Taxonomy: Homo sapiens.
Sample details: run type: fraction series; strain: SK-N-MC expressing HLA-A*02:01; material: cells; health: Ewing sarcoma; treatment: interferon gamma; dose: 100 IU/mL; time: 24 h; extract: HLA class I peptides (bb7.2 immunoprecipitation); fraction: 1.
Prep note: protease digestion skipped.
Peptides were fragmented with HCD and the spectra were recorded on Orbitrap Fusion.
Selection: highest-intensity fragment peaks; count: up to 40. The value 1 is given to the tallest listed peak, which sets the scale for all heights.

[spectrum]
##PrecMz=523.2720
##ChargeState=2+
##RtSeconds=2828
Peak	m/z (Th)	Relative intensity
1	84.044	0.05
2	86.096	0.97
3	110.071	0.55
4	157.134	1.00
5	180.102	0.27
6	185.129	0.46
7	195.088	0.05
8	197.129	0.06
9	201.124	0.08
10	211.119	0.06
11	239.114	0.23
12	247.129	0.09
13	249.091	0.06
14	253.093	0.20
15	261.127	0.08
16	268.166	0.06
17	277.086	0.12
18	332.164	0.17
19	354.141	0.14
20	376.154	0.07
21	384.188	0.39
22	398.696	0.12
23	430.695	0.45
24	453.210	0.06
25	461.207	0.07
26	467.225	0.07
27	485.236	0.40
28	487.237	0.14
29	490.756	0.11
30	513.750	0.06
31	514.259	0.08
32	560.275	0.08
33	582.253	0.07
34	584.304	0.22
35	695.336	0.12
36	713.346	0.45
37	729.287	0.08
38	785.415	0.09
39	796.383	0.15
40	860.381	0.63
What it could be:
1. LM(ox)TLNTHSL (0.40)
Measured neutral mass: 1044.529 Da
Fragment annotation: 86.096 [Imm-L/I], 110.071 [Imm-H], 197.129 [b2-CH4SO], 201.124 [y2-H2O], 261.127 [b2], 514.259 [parent-H2O++], 785.415 [y7]